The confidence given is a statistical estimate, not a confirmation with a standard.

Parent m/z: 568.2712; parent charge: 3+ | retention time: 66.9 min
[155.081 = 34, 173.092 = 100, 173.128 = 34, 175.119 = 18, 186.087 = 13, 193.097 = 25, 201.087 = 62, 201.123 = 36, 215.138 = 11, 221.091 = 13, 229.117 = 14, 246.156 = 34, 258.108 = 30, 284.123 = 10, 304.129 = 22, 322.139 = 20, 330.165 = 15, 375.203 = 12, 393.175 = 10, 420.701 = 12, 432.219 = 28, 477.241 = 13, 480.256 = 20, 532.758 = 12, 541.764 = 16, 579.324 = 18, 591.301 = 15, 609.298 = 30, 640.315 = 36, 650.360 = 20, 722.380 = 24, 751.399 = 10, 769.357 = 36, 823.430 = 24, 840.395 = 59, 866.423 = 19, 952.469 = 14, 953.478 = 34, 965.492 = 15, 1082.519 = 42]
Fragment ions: 175.119 -> y1, 246.156 -> y2, 432.219 -> y4, 640.315 -> y6, 769.357 -> y7, 840.395 -> y8, 420.701 -> y8^2+, 953.478 -> y9, 477.241 -> y9^2+, 1082.519 -> y10, 541.764 -> y10^2+, 591.301 -> y11^2+, 201.087 -> b2, 258.108 -> b3, 532.758 -> y10-18^2+, 173.092 -> a2, 173.128 -> internal-TV-28, 193.097 -> internal-GY-28, 201.123 -> internal-TV, 221.091 -> internal-GY, 229.117 -> internal-VE, 304.129 -> internal-GYT-18, 322.139 -> internal-GYT, 330.165 -> internal-TVE
Assignment: AEGYTVELAEAHGEAR
Reliability: 99%
Also possible: none
Modifications: none
Elemental formula: C72H111N21O27
Theoretical neutral mass: 1701.7958 Da
Precursor mass error: -2.4 ppm
Intensity explained: 72%
Bonds covered: 11 of 15
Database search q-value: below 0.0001
Taxon: Ruegeria pomeroyi
Measured neutral mass: 1701.792 Da
Order not fixed by the main ion series: A1-E2, Y4-T5, A11-H12, G13-E14

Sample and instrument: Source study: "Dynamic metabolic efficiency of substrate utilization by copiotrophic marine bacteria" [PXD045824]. Species in the dataset: Alteromonas macleodii and Ruegeria pomeroyi DSS-3. Recorded for this sample: strain: DSS-3; material: cells; medium: acetate. Enzyme used for proteolysis: trypsin. Mass spectrometer: Orbitrap Fusion.